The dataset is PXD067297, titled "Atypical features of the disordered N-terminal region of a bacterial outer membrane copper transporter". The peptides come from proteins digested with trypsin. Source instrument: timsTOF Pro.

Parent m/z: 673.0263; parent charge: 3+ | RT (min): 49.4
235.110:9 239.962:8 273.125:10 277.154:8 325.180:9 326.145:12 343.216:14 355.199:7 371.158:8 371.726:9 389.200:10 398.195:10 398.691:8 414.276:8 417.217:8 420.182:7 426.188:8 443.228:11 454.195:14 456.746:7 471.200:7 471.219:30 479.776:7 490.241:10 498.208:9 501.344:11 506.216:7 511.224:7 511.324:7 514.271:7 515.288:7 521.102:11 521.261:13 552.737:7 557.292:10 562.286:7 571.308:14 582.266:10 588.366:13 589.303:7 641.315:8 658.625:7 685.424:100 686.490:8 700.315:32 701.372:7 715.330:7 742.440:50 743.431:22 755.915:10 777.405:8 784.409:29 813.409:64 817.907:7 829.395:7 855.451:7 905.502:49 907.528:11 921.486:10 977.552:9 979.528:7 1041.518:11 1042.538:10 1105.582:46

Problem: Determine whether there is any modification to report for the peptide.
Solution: No, there is none to report.

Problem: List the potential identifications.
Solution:
* DAANVQTLVEAYGPSVAALK: 0.99

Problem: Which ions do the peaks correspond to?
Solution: 343.216 (y7^2+); 355.199 (int(PSVA)); 371.726 (y8^2+); 454.195 (b5-17); 471.219 (b5); 479.776 (y10-18^2+); 501.344 (y5); 588.366 (y6); 685.424 (y7); 700.315 (b7); 701.372 (y14-17^2+); 742.440 (y8); 813.409 (b8); 905.502 (y9); 1041.518 (b10); 1105.582 (y11)